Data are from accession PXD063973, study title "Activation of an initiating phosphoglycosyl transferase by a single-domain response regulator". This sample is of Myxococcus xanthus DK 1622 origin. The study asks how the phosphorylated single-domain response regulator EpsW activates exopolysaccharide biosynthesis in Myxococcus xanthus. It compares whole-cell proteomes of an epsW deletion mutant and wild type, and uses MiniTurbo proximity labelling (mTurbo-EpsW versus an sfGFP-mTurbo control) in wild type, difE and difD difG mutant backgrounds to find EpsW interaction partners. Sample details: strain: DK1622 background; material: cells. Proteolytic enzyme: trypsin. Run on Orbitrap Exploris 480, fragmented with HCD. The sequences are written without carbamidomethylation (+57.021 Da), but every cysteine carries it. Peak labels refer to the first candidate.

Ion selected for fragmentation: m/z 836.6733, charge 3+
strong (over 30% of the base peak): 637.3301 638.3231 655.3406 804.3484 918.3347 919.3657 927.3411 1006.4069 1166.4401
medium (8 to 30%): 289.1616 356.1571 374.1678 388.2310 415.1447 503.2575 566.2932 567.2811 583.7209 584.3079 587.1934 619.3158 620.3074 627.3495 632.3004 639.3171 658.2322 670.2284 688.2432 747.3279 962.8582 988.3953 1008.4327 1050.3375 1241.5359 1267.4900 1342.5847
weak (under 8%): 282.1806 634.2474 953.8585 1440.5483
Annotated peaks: 282.1806 is PLA internal, 289.1616 is y2, 356.1571 is b4-H2O, 374.1678 is b4, 388.2310 is y3, 415.1447 is PDSD internal, 503.2575 is y4, 566.2932 is b6-H2O, 567.2811 is b6-NH3, 583.7209 is y10^2, 584.3079 is b6, 587.1934 is PDSDGD internal, 627.3495 is a7, 632.3004 is y5, 634.2474 is y11^2, 637.3301 is b7-H2O, 655.3406 is b7, 747.3279 is y6, 804.3484 is y7, 918.3347 is y17-H2O^2, 927.3411 is y17^2, 953.8585 is y18-H2O^2, 962.8582 is y18^2, 988.3953 is y9-H2O, 1006.4069 is y9, 1166.4401 is y10, 1241.5359 is b13, 1267.4900 is y11, 1342.5847 is b14
What it could be:
1. TGTNPLAPDSDGDTCSDGDEDVNR, probability 99%
PTMs: only the fixed ones
Formula: C96H150N30O47S
Error: -0.4 ppm
Backbone bonds with an ion: 12 of 23
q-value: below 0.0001
Protein: Lipoprotein (MXAN_0962, Q1DDQ0)
Order not shown by the fragments: T1-N4, P5-L6, P8-D13, S16-D17, N23-R24